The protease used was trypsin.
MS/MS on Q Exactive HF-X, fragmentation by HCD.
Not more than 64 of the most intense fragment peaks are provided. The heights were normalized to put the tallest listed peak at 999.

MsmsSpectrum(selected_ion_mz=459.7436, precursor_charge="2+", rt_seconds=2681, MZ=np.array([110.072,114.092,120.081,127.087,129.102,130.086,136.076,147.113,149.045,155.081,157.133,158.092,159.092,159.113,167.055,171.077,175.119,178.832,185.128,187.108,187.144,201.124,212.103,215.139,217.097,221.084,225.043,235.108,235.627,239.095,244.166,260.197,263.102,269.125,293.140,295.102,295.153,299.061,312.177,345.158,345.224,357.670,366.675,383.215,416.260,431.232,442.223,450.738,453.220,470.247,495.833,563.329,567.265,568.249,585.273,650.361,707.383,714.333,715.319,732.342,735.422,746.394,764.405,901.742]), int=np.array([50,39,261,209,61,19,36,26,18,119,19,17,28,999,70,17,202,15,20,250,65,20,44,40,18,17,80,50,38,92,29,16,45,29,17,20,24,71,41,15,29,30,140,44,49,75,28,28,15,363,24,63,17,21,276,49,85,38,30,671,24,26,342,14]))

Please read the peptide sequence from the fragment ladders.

The precursor m/z of 459.7436 at charge 2+ translates to a neutral mass of 917.473 Da.

From a start of water plus a proton (19.018), the y ions read from the C-terminal end:
y1 175.119: +156.101 = R
y3 345.224: +170.105 = tentatively A + V, or G + L/I, order unknown
y4 416.260: +71.036 = A
y5 563.329: +147.069 = F
y6 650.361: +87.032 = S
y7 707.383: +57.022 = G
y8 764.405: +57.022 = G
Taking the last y ion from MH+ leaves 154.07 = tentatively G + P, order unknown

b series (read from the N-terminus; start 1.007, a proton):
b2 155.081: +154.074 = tentatively G + P, order unknown
b3 212.103: +57.022 = G
b4 269.125: +57.022 = G

The steps fix [gap 154.074]GGSFA[gap 170.105]R, where a mass stands for residues that they leave open.

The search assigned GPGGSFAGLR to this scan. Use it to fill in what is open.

GP weighs 154.074, for the gap of 154.074.
GL weighs 170.106, for the gap of 170.105.
Total: 917.472 Da calculated, 917.473 Da from the precursor.

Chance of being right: 99%
Marked peaks: 120.08 is F immonium, 127.09 is a2, 155.08 is b2, 158.09 is y1-17, 175.12 is y1, 212.10 is b3, 269.13 is b4, 345.22 is y3, 416.26 is y4, 431.23 is y9^2+, 450.74 is parent-18^2+, 563.33 is y5, 650.36 is y6, 707.38 is y7, 746.39 is y8-18, 764.41 is y8